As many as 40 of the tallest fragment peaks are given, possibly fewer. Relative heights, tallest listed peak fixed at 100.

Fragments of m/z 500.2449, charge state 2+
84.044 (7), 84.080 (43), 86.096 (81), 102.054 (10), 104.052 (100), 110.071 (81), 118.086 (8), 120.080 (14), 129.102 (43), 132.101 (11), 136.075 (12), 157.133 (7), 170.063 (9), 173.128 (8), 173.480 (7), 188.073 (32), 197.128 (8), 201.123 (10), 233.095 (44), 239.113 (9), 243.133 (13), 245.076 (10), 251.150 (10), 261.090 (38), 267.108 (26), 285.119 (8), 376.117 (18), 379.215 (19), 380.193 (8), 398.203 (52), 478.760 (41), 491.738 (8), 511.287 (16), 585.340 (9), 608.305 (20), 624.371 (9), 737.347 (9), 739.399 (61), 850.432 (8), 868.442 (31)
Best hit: MEDLIHEI
How sure: secure
Other possibilities: none close
Modifications: none
Molecular formula: C43H70N10O15S
Species: Homo sapiens
Neutral mass: 998.475 Da
Order not shown by the fragments: H6-E7
Peak annotations:
132.101	y1
398.203	y3
511.287	y4
624.371	y5
739.399	y6
868.442	y7
261.090	b2
376.117	b3
243.133	y2-H2O
380.193	y3-H2O
850.432	y7-H2O
233.095	a2
239.113	int HE-CO
245.076	int ED
251.150	int IH
267.108	int HE
84.044	imm E-H2O
86.096	imm L/I
102.054	imm E
104.052	imm M
110.071	imm H

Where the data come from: The sample is from Homo sapiens. The peptides were measured without protease digestion. Measured on Orbitrap Fusion (HCD).